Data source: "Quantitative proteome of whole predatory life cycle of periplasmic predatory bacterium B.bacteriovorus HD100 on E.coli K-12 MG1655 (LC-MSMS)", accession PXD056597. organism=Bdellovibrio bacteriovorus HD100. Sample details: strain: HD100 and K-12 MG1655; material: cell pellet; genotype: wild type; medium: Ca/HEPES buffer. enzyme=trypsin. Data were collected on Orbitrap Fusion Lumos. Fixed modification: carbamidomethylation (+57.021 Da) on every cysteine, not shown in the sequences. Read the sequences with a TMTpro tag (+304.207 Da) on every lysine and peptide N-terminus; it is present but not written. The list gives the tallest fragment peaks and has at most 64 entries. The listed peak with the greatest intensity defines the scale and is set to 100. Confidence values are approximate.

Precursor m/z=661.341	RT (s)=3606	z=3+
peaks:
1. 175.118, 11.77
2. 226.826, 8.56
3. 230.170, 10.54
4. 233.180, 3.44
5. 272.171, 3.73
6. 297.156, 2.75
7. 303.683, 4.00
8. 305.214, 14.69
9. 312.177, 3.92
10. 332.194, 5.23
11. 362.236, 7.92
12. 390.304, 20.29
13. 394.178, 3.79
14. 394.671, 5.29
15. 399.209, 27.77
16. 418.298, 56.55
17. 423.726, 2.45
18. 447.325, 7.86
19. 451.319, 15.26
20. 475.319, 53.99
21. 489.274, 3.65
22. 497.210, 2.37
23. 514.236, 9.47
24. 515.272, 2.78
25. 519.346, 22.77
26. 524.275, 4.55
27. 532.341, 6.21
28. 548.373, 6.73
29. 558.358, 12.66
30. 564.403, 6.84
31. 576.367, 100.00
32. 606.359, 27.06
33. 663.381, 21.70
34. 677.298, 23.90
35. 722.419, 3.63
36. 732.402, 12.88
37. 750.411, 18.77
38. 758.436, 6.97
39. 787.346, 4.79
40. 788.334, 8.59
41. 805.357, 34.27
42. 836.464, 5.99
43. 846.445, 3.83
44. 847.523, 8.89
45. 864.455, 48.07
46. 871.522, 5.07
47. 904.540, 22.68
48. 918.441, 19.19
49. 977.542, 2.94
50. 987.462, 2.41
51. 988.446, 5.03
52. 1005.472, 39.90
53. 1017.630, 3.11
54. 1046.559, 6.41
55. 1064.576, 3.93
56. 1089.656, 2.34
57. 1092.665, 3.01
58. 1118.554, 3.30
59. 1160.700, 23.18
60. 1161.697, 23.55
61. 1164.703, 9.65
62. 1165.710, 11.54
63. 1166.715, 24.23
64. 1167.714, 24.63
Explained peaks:
| m/z | ion |
|---|---|
| 175.118 | y1 |
| 312.177 | y2 |
| 399.209 | y3 |
| 514.236 | y4 |
| 677.298 | y5 |
| 805.357 | y6 |
| 918.441 | y7 |
| 1005.472 | y8 |
| 1118.554 | y9 |
| 362.236 | b1 |
| 475.319 | b2 |
| 606.359 | b3 |
| 663.381 | b4 |
| 750.411 | b5 |
| 864.455 | b6 |
| 977.542 | b7 |
| 1064.576 | b8 |
| 497.210 | y4-NH3 |
| 787.346 | y6-H2O |
| 788.334 | y6-NH3 |
| 394.178 | y6-H2O^2+ |
| 394.671 | y6-NH3^2+ |
| 987.462 | y8-H2O |
| 988.446 | y8-NH3 |
| 732.402 | b5-H2O |
| 846.445 | b6-H2O |
| 1046.559 | b8-H2O |
| 447.325 | a2 |
| 722.419 | a5 |
| 836.464 | a6 |
| 305.214 | tag ion |
Likeliest peptide: GIMGSNISIQYDSHR
ID confidence: 99%
Alternative assignments: nothing close
PTMs: only the fixed ones
Molecular formula: C78[13C]7H137N23[15N]2O27S
Matched intensity: 49%
Backbone bonds with an ion: 14 of 14
Protein's organism: Bdellovibrio bacteriovorus
Stretches of unproven order: none